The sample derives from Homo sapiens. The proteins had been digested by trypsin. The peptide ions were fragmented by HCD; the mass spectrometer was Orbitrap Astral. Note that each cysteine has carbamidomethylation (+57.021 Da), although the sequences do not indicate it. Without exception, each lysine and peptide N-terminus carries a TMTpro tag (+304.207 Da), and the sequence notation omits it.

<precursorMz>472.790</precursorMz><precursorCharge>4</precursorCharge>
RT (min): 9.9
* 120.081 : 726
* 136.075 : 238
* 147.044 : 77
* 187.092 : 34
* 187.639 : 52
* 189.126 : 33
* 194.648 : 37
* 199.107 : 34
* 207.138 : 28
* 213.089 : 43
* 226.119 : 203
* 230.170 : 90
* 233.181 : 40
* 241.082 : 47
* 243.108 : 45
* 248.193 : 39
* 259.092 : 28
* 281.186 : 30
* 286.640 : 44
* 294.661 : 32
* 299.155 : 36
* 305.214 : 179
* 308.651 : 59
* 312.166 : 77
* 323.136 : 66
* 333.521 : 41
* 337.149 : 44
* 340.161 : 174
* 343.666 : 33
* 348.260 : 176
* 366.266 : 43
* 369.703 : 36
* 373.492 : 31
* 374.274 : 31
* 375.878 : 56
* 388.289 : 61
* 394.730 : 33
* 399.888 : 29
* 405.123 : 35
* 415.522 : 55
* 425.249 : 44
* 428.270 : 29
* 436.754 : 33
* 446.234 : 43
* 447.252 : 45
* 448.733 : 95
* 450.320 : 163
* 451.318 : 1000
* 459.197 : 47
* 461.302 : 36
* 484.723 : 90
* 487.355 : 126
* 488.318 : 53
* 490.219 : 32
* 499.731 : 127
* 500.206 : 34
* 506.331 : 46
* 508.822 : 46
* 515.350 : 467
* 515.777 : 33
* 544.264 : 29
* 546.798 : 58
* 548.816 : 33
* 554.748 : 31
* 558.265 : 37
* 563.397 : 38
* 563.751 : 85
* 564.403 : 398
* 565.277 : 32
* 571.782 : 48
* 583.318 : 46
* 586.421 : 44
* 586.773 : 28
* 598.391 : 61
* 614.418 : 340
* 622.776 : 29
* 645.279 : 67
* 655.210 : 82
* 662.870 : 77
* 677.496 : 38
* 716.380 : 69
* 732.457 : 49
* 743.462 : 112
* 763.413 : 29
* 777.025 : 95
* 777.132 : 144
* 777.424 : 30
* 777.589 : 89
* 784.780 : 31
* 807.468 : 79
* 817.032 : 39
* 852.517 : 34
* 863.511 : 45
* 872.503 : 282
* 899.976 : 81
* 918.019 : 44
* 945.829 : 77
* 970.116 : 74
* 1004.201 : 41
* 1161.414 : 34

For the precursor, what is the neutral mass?
1887.131 Da; that is (m/z − 1.00728) times 4.

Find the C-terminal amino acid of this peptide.
Lysine (K)

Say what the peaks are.
451.318 [y1 +K], 564.403 [y2 +I], 508.822 [y6++], 515.350 [b2 +PL], 614.418 [b3 +V], 743.462 [b4 +E], 872.503 [b5 +E], 374.274 [a1], 487.355 [a2], 586.421 [a3], 340.161 [int PQN], 305.214 [tag ion]

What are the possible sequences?
PLVEEPQNLIK (0.99)

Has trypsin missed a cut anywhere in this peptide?
None present.

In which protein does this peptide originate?
Albumin (ALB, P02768), residues 403 to 413.